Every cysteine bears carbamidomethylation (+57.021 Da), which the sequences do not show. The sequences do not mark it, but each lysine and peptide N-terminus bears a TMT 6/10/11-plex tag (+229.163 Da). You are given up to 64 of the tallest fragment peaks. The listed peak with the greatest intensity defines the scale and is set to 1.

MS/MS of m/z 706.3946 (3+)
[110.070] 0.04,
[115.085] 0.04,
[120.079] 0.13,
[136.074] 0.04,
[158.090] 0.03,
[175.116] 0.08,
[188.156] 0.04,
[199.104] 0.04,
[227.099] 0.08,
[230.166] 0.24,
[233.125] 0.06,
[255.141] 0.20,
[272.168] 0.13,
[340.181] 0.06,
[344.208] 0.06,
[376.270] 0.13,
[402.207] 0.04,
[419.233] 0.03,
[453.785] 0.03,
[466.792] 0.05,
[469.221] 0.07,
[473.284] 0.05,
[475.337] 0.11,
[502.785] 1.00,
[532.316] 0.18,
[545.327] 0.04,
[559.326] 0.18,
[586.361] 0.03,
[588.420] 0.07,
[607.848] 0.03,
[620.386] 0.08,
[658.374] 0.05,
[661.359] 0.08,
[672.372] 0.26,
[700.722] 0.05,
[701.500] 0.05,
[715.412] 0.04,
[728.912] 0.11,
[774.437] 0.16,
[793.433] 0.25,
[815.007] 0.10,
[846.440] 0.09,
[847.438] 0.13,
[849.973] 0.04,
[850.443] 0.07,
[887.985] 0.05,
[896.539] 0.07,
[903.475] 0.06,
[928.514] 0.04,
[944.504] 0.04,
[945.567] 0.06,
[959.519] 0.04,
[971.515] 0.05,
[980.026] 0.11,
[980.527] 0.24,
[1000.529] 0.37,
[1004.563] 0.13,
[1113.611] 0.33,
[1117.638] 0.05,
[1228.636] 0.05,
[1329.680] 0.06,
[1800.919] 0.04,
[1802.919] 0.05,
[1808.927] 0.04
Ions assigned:
ion	m/z
y_1	175.116
y_2	272.168
y_3	419.233
y_4	532.316
y_5	661.359
y_6	774.437
y_7	903.475
y_8	1000.529
y_9	1113.611
y_10	1228.636
y_11	1329.680
b_1	344.208
b_5	1004.563
b_5²⁺	502.785
b_6	1117.638
b_6²⁺	559.326
b_7²⁺	607.848
b_8²⁺	672.372
b_9²⁺	728.912
b_10²⁺	793.433
b_11²⁺	849.973
y_1-NH3	158.090
y_2-NH3	255.141
y_3-NH3	402.207
p-NH3³⁺	700.722
int PE-CO	199.104
int PE	227.099
int IPE	340.181
int PELE	469.221
immonium F	120.079
whole tag	230.166
Possible sequences:
#1 NSKTDIPELELFPR: 0.99
Modifications: only the fixed ones
Molecular formula: C90[13C]8H159N21[15N]2O28
Theoretical neutral mass: 2116.1934 Da
Explained intensity: 68%
Observed mass: 2116.162 Da

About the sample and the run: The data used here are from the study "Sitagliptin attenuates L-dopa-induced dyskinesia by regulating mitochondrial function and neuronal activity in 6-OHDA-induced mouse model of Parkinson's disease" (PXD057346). Sample from Mus musculus. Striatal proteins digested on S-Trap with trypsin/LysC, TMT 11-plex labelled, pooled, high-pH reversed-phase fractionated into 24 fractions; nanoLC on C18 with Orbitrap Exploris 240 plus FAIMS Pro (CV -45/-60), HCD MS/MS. Recorded for this sample: run type: fraction series; material: striatum; mixed conditions: vehicle + L-dopa and sitagliptin + L-dopa; fraction: fraction 05. Digestion: trypsin. Run on Orbitrap Exploris 240, fragmented with HCD.